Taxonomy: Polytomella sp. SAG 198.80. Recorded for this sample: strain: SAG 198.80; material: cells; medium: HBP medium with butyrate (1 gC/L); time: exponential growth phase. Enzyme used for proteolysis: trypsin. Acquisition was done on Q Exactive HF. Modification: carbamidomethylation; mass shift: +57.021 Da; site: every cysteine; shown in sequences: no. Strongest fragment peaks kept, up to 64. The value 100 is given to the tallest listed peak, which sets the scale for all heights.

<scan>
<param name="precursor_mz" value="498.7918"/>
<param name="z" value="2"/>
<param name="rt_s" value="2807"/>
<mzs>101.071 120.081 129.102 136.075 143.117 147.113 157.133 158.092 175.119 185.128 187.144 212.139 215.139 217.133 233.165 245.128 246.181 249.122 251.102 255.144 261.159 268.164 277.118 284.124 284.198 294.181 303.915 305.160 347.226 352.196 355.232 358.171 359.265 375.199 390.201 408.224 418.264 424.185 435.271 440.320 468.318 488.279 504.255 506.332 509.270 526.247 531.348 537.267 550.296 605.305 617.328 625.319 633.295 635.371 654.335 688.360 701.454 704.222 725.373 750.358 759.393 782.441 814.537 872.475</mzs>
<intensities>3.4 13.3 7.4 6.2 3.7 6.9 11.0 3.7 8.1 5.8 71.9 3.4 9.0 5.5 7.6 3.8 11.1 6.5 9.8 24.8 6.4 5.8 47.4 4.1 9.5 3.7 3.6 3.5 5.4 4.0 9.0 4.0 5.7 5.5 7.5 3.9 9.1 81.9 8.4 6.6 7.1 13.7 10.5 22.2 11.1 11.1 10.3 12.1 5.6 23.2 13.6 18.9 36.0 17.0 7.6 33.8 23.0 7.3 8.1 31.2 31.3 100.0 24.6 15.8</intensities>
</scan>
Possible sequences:
1. TLFEFIVK (prob. 0.99)
Modified residues: none
Chemical formula: C50H77N9O12
Theoretical neutral mass: 995.5692 Da
Error: -0.1 ppm
Bond coverage: 6 of 7
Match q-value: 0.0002
Protein match: RNA cytidine acetyltransferase (PPAR00522_LOCUS20104, A0A7S0VLN3)
Explained peaks: 120.081 imm(F); 129.102 y(1)-H2O; 147.113 y(1); 187.144 a(2); 215.139 b(2); 246.181 y(2); 359.265 y(3); 390.201 int. LFE; 424.185 int. FEF; 506.332 y(4); 537.267 int. LFEF; 635.371 y(5); 782.441 y(6)
Probable co-eluting peptide: LEDPAVLAAELAER, charge 3, m/z 499.60; its peaks: 175.119 y(1); 375.199 y(3); 488.279 y(4); 526.247 b(5); 617.328 y(5); 625.319 b(6); 688.360 y(6); 759.393 y(7)